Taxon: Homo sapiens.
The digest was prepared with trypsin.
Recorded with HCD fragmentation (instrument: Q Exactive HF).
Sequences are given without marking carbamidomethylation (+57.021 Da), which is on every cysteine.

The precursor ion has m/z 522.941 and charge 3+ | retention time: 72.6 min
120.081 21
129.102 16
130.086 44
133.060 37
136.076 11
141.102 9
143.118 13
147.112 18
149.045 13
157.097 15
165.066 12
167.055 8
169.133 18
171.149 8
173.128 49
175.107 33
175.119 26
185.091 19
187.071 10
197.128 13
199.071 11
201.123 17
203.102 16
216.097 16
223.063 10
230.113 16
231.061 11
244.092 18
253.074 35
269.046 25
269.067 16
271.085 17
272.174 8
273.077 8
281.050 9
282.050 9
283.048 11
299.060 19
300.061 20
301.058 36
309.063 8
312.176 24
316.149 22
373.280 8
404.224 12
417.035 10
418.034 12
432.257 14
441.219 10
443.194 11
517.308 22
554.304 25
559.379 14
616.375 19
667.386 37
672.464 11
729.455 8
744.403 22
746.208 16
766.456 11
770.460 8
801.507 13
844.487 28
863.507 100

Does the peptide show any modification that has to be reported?
The answer is no.

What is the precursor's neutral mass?
1565.801 Da, calculated as (m/z − 1.00728) × 3.

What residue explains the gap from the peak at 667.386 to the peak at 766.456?
The observed gap, 99.070, agrees with the residue mass of valine (V), 99.068.

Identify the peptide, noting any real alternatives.
TTADDSLPVLLEHR
Est. probability: 0.99

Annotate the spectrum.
{"y7": 863.507, "y5": 667.386, "a2": 175.107, "y1": 175.119, "y4": 554.304, "y2": 312.176, "internal DSL": 316.149, "b2-H2O": 185.091, "b2": 203.102, "y7++": 432.257, "y6": 766.456, "y3": 441.219}

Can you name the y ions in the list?
y1, y2, y3, y4, y5, y6 and y7.

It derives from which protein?
Arachidonate 12-lipoxygenase, 12R-type (ALOX12B, O75342), residues 120 to 133.

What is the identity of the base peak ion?
That's y7 at m/z 863.507, in other words the last 7 residues (PVLLEHR), charge 1+.

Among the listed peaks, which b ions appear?
b2.